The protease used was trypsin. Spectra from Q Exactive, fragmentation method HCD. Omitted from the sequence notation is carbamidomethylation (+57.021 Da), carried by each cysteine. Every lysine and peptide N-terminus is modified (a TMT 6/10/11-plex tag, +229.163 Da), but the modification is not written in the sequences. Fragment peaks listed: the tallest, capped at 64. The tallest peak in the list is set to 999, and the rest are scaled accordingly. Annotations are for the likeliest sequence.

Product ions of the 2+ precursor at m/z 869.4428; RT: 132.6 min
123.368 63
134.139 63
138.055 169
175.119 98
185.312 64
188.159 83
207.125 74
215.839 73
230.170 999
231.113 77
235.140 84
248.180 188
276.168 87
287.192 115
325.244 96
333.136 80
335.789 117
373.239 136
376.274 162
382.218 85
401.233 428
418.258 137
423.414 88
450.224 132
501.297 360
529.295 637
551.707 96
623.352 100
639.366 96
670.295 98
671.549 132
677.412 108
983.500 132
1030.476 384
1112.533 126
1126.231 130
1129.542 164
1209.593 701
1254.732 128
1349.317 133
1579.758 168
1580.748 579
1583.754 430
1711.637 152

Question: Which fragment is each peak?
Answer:
y(1): 175.119
whole tag: 230.170
b(1): 287.192
a(2): 373.239
b(2): 401.233
a(3): 501.297
b(3): 529.295
y(9): 983.500
b(8): 1030.476
y(10): 1112.533
b(9): 1129.542
y(11): 1209.593

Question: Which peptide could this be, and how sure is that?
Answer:
#1 GNQPEGSMVFTVSR | near certain

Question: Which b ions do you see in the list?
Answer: b1, b2, b3, b8 and b9.

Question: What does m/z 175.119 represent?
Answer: That's y(1) at m/z 175.119, in other words the last residue (R), charge 1+.

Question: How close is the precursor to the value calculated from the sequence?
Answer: That is an error of -0.5 ppm, since the calculated m/z is 869.4432.